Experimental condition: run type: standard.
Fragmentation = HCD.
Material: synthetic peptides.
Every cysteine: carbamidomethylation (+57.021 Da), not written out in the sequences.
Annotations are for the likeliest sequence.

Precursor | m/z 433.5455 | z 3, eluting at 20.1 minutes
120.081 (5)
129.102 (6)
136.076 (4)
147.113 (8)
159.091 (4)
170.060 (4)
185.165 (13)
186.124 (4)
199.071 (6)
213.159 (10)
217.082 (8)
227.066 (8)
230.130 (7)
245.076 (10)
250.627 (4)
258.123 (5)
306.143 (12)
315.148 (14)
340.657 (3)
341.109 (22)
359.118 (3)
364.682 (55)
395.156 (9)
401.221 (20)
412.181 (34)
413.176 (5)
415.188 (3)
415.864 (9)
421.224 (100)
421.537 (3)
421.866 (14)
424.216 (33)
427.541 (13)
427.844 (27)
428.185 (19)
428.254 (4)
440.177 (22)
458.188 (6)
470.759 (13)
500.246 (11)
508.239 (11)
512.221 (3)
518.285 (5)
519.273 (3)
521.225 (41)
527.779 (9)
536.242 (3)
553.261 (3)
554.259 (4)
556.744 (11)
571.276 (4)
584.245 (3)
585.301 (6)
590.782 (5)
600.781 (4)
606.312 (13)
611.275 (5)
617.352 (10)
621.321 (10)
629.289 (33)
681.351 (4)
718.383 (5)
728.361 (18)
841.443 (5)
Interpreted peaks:
147.11 → y1+
500.25 → y4+
250.63 → y4++
629.29 → y5+
315.15 → y5++
728.36 → y6+
364.68 → y6++
841.44 → y7+
421.22 → y7++
470.76 → y8++
527.78 → y9++
245.08 → b2+
359.12 → b3+
458.19 → b4+
571.28 → b5+
129.10 → y1-H2O+
611.28 → y5-H2O+
306.14 → y5-H2O++
227.07 → b2-H2O+
341.11 → b3-H2O+
440.18 → b4-H2O+
553.26 → b5-H2O+
217.08 → a2+
427.54 → precursor-H2O+++
185.17 → int. VL-CO
213.16 → int. VL
Peptide call: EDNVLVESHEK
Chance of being right: 99%
Elemental formula: C54H87N15O22; Monoisotopic mass: 1297.6150 Da; Precursor mass error: -0.3 ppm; Cleavages seen: 7 of 10